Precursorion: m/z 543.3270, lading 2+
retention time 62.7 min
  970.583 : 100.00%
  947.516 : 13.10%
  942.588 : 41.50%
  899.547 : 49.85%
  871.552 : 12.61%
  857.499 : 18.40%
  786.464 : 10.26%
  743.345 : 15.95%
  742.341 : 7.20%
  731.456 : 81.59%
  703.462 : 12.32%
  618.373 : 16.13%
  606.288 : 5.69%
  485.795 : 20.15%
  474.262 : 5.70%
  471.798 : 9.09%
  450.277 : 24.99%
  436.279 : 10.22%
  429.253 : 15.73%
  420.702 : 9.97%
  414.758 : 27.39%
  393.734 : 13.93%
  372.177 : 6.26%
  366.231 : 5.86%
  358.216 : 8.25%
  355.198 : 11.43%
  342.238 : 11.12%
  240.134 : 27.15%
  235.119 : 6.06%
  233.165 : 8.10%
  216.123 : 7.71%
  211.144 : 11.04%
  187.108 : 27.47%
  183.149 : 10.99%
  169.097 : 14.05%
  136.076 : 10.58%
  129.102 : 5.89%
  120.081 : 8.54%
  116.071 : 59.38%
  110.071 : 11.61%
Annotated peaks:
116.071	y1 +P
187.108	y2 +A
355.198	y4 +PA
211.144	b2 +LP
618.373	b6
731.456	b7 +L
366.231	b7 2+
414.758	b8 2+ +P
899.547	b9 +A
450.277	b9 2+
970.583	b10 +A
485.795	b10 2+
169.097	y2-H2O
240.134	y3-H2O
183.149	a2
703.462	a7
871.552	a9
942.588	a10
Top candidate: LPRPPGLPAAP (prob. 99%)
PTMs: none | Chemical formula: C51H84N14O12 | Precursor mass error: +0.1 ppm | Explained intensity: 72% | Cleavages seen: 6 of 10 | Measured neutral mass: 1084.639 Da | Order not fixed by the main ion series: L1-P2, R3-G6

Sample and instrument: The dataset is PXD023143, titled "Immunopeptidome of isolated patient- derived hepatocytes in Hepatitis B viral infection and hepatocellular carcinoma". The sample originates from Homo sapiens. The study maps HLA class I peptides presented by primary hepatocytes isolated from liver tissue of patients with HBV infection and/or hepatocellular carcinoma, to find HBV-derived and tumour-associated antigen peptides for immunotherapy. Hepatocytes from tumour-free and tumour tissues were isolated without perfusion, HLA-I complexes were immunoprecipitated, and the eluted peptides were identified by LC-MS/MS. Sample details: extract: HLA-I bound peptides (immunoprecipitation). The peptides were analyzed without enzymatic digestion. MS/MS on Orbitrap Fusion Lumos, fragmentation by HCD.